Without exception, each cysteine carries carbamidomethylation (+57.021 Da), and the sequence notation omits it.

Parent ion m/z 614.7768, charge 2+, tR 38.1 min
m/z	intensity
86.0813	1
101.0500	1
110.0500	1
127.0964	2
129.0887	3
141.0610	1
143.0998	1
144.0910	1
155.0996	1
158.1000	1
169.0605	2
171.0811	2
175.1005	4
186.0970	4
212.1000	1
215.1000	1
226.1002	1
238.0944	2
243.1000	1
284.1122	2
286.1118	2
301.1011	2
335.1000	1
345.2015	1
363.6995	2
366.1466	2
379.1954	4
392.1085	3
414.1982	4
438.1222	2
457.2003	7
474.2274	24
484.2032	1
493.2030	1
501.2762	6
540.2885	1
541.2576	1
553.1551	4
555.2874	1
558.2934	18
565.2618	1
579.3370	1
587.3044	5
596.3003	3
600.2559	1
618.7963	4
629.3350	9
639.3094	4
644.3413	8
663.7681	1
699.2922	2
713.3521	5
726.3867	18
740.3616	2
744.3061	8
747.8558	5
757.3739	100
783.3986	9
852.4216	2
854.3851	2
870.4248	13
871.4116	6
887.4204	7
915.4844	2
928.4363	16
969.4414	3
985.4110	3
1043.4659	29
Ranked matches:
1) GQDGNP(ox)GLP(ox)GER | likely
Neutral mass: 1227.539 Da
Fragment matches: 169.0605 b_2-17 | 379.1954 y_7^2 | 457.2003 y_4-17 | 474.2274 y_4 | 587.3044 y_5 | 644.3413 y_6 | 740.3616 y_7-17 | 757.3739 y_7 | 854.3851 y_8-17 | 871.4116 y_8 | 928.4363 y_9 | 1043.4659 y_10

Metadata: Sample species: Homo sapiens. Conditions of this sample: material: skin tissue, formalin-fixed paraffin-embedded, laser-capture microdissected; clinical group: normal skin. Digestion was done with trypsin. Run on LTQ Orbitrap.